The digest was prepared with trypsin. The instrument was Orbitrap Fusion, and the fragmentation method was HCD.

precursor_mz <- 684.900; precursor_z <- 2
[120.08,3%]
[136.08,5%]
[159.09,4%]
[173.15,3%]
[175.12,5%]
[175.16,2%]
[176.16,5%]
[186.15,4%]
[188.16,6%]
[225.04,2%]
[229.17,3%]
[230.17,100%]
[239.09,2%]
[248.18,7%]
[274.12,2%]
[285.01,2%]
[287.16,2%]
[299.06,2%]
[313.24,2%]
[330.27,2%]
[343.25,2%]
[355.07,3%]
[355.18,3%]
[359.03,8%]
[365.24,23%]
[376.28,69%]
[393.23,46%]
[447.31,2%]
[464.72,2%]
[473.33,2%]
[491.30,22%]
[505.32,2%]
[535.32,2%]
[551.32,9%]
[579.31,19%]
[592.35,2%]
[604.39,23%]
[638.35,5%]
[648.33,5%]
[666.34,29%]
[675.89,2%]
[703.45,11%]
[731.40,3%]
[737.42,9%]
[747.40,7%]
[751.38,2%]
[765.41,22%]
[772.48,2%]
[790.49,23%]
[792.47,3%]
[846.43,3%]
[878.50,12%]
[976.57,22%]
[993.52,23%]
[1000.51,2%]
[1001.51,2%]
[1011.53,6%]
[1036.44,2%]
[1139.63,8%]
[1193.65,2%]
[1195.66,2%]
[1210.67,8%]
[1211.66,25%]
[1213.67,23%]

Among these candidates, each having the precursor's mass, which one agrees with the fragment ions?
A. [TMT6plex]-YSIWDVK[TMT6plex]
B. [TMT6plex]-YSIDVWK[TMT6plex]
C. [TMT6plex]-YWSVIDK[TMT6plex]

Which one? C, [TMT6plex]-YWSVIDK[TMT6plex]. Matched b and y ions by option: 4 for A, 4 for B and 12 for C.

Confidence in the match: 99%
Peak annotations:
immonium Y: 136.08
immonium W: 159.09
cleaved tag: 230.17
internal-WS: 274.12
a1: 365.24
y1: 376.28
b1: 393.23
y2: 491.30
a2: 551.32
b2: 579.31
y3: 604.39
a3: 638.35
b3-H2O: 648.33
b3: 666.34
p-H2O²⁺: 675.89
y4: 703.45
a4: 737.42
b4-H2O: 747.40
b4: 765.41
y5-H2O: 772.48
y5: 790.49
b5: 878.50
y6: 976.57
b6: 993.52